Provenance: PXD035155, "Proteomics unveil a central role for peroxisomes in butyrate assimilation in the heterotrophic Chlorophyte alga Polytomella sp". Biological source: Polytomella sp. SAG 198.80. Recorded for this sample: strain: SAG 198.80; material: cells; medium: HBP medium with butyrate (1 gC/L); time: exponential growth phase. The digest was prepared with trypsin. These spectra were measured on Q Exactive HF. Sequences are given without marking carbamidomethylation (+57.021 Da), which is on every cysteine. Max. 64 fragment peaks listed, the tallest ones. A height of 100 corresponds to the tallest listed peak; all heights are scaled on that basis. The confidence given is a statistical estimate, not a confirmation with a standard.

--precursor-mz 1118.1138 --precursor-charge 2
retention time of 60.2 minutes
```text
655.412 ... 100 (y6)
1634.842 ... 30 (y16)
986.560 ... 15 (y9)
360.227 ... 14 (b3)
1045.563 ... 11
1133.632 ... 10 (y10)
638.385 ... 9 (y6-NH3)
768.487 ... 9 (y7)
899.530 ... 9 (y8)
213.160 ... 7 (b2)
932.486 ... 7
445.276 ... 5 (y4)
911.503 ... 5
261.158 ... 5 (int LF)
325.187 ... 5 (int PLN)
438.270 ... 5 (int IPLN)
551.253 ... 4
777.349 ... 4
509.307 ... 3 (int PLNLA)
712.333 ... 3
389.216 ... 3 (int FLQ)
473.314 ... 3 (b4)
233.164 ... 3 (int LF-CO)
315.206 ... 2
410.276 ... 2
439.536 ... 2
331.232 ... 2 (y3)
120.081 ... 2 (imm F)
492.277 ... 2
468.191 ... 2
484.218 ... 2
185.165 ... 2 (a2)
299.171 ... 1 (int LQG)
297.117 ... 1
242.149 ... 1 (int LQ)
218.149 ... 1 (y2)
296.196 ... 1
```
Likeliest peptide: VLFLQGGASTQFSMIPLNLAK - high, 99%
Mods: none
Formula: C103H167N25O28S
Mass error: -0.1 ppm
Matched intensity: 84%
From protein: Phosphoserine aminotransferase (PPAR00522_LOCUS22059, A0A7S0VRF6)
Neutral mass: 2234.213 Da
Stretches of unproven order: V1-L2, G6-Q11, P16-L17, A20-K21